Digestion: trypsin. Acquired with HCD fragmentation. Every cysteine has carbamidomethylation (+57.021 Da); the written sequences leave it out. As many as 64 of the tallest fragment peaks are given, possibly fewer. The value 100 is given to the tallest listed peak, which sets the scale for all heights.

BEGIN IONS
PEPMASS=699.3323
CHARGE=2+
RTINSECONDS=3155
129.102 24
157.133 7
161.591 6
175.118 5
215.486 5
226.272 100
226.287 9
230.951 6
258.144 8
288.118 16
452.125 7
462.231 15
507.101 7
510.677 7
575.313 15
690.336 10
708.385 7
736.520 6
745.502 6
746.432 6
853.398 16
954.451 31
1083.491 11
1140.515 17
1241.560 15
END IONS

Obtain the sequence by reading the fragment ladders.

The precursor sits at m/z 699.3323 with charge 2+, so the neutral mass is 1396.650 Da.

y ions, from the C-terminus, starting at water plus a proton (19.018):
y1 175.118: +156.100 = R
y(n) 462.231: +287.113 = maybe T + W; order not shown
y(n) 575.313: +113.082 = L/I
y(n) 690.336: +115.023 = possibly D
y(n) 853.398: +163.062 = Y
y(n) 954.451: +101.053 = T
y(n) 1083.491: +129.040 = E
y(n) 1140.515: +57.024 = G
y(n) 1241.560: +101.045 = T
How far from the last y ion to MH+? 156.10 = maybe R, or G + V; order not shown

What the steps support is {156.10}TGETY{115.023}L{287.113}R; they leave the rest open. L stands for leucine or isoleucine, which have the same mass.

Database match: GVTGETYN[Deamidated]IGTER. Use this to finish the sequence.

The gap of 156.10 is GV, calculated 156.090.
The gap of 115.023 is N[Deamidated], calculated 115.027.
The gap of 287.113 is GTE, calculated 287.112.
Calculated mass 1396.647 Da; observed 1396.650 Da.

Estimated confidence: 99%
Fragment assignments:
| m/z | ion |
|---|---|
| 129.10 | a2 |
| 175.12 | y1 |
| 258.14 | b3 |
| 288.12 | int(TGE) |
| 462.23 | y4 |
| 575.31 | y5 |
| 690.34 | y6 |
| 853.40 | y7 |
| 954.45 | y8 |
| 1083.49 | y9 |
| 1140.52 | y10 |
| 1241.56 | y11 |